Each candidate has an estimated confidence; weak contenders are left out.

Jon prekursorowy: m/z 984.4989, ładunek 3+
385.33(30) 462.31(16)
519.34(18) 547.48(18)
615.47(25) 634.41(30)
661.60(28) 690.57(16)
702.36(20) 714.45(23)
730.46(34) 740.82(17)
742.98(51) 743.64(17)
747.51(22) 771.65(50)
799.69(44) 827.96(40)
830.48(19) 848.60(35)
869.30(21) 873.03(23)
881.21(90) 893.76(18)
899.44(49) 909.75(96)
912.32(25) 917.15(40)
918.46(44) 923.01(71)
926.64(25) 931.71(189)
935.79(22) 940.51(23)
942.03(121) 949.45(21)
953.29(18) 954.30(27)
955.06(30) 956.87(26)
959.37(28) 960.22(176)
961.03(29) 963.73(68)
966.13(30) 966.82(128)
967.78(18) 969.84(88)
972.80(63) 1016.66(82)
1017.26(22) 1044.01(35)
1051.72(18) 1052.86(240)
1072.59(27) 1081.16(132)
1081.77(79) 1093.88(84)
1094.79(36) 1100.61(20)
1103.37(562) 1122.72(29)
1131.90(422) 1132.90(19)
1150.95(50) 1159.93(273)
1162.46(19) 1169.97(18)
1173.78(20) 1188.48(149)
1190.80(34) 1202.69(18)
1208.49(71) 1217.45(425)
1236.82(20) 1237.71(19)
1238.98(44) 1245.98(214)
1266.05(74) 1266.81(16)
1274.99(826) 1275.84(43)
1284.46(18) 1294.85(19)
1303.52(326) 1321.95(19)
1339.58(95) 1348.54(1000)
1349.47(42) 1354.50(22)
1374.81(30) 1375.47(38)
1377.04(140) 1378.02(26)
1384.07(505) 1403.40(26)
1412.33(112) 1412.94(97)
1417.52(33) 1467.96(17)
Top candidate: (cam)-AGAFDDLTELTYLYLDHNKVTELPR
Confidence: 0.65
Alternatives: other (0.35)
Neutral mass: 2950.475 Da
Fragment assignments: [(1348.54, "y22++"), (1274.99, "y21++"), (1103.37, "y18++"), (1384.07, "y23++"), (1217.45, "y20++"), (1159.93, "y19++ or b20-H2O++"), (1052.86, "y17++"), (931.71, "y15++"), (942.03, "y24+++"), (1412.33, "y24++"), (1339.58, "y22-H2O++ or y22-NH3++"), (881.21, "y14++"), (1093.88, "y9 or y18-H2O++"), (742.98, "y12++"), (799.69, "y13++"), (634.41, "b6"), (385.33, "y3"), (959.37, "b9-H2O"), (1072.59, "b10-H2O"), (714.45, "y6"), (1354.50, "b12"), (747.51, "b7")]

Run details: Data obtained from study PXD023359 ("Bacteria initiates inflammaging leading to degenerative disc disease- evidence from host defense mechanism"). The analysed material came from Homo sapiens. Conditions of this sample: clinical group: normal disc. Protease for the digest: trypsin. The peptide ions were fragmented by CID; the mass spectrometer was LTQ Orbitrap Velos. Fragment tolerance: 0.5 m/z.